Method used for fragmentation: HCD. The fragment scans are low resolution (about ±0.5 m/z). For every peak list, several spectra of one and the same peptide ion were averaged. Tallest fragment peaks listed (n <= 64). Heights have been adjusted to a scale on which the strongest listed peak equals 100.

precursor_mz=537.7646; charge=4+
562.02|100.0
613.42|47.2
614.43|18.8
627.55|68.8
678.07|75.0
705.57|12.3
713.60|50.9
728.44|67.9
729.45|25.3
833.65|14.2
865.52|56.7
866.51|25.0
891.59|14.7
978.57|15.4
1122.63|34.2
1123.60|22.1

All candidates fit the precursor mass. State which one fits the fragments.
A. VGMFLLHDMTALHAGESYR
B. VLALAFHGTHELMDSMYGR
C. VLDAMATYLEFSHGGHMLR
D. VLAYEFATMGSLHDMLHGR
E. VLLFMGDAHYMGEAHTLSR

VLAYEFATMGSLHDMLHGR, labeled D. Series b and y, matched ions: 0 for A, 2 for B, 3 for C, 10 for D and 1 for E.

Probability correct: 99%
Interpreted peaks:
562.02 → y10(2+)
613.42 → y5
614.43 → y5 iso1
627.55 → y11(2+)
678.07 → y12(2+)
713.60 → y13(2+)
728.44 → y6
729.45 → y6 iso1
865.52 → y7
866.51 → y7 iso1
978.57 → y8
1122.63 → y10
1123.60 → y10 iso1